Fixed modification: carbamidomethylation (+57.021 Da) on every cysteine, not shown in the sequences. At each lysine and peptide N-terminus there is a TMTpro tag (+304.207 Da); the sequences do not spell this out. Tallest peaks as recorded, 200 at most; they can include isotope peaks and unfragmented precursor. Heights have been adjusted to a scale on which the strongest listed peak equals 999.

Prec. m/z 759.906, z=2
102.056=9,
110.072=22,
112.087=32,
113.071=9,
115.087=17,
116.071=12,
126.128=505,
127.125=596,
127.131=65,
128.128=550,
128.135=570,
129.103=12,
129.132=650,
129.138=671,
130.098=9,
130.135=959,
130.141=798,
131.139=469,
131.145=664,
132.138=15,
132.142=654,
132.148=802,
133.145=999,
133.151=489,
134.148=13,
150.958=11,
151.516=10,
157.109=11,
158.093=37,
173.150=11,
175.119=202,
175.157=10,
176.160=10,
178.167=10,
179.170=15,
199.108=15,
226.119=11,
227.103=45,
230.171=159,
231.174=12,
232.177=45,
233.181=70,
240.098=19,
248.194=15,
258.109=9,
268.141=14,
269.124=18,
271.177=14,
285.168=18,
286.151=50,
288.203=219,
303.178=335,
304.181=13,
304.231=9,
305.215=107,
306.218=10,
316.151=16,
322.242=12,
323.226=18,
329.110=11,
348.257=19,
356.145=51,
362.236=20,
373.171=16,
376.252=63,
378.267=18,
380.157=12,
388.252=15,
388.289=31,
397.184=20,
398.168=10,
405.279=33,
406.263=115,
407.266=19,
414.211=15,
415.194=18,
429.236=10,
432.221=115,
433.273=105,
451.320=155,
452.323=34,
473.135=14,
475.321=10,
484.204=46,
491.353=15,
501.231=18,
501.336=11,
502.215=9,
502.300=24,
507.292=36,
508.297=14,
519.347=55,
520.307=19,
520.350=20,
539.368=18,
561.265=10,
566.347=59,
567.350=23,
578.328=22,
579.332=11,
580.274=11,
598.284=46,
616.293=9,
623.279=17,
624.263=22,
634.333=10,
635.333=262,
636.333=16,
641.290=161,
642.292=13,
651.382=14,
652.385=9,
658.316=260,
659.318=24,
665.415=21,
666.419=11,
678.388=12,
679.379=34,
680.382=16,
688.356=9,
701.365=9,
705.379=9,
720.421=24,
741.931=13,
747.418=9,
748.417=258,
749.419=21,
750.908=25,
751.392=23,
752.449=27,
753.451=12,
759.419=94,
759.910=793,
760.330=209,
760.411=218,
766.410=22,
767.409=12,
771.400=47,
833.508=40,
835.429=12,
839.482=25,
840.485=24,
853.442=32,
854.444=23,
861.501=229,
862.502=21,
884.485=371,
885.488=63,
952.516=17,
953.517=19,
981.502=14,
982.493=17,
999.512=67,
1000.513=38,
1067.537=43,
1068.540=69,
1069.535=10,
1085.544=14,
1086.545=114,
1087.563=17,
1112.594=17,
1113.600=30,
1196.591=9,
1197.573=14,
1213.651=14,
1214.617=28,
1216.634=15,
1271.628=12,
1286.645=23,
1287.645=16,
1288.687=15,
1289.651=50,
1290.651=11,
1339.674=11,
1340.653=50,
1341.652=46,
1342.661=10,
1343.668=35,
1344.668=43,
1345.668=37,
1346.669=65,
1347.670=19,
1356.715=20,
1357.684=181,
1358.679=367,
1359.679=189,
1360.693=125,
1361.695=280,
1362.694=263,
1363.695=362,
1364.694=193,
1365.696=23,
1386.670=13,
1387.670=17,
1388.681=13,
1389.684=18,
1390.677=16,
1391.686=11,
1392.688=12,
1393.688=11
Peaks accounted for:
y1+	175.119
y2+	303.178
y3+	432.221
y4+	561.265
y5+	658.316
y6+	771.400
y7+	884.485
y8+	999.512
y9+	1086.545
b1+	433.273
b2+	520.307
b3+	635.333
b4+	748.417
b5+	861.501
b8+	1216.634
y1-H2O+	157.109
y1-NH3+	158.093
y2-H2O+	285.168
y2-NH3+	286.151
y3-H2O+	414.211
y3-NH3+	415.194
y5-NH3+	641.290
y8-H2O+	981.502
y8-NH3+	982.493
y9-H2O+	1068.540
b2-H2O+	502.300
a1+	405.279
a4+	720.421
a5+	833.508
precursor-H2O++	750.908
precursor-NH3++	751.392
precursor++	759.910
internal PE-CO	199.108
internal PE	227.103
internal EQ-H2O	240.098
internal EQ	258.109
internal SDL	316.151
internal PEE	356.145
internal SDLI	429.236
internal PEEQ	484.204
imm(E)	102.056
imm(R-NH3)	112.087
tag ion	305.215
tag reporter	126.128
tag reporter	127.125
tag reporter	127.131
tag reporter	128.128
tag reporter	128.135
tag reporter	129.132
tag reporter	129.138
tag reporter	130.135
tag reporter	130.141
tag reporter	131.139
tag reporter	131.145
tag reporter	132.138
tag reporter	132.142
tag reporter	132.148
tag reporter	133.145
tag reporter	133.151
tag reporter	134.148
y2+ isotope	304.181
tag ion isotope	306.218
b3+ isotope	636.333
y5-NH3+ isotope	642.292
y5+ isotope	659.318
b4+ isotope	749.419
precursor++ isotope	760.411
b5+ isotope	862.502
y7+ isotope	885.488
y8+ isotope	1000.513
y9-H2O+ isotope	1069.535
Interpretation: QSDLIPEEQR (very high, 99%)
Modifications: only the fixed ones | Chemical formula: C58[13C]7H108N16[15N]2O23 | Calculated monoisotopic mass: 1517.8010 Da | Matched intensity: 73% | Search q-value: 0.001 | Source protein: Plectin (PLEC, Q15149) | Species: Homo sapiens | Observed mass: 1517.797 Da | Specificity: one end was not made by the enzyme | Order not shown by the fragments: none

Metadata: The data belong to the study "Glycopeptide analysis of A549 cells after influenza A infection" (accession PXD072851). Experimental condition: organism: Homo sapiens; influenza A virus; strain: A549; material: cells; fraction: F13. Peptides were generated by digestion with trypsin. These are HCD spectra.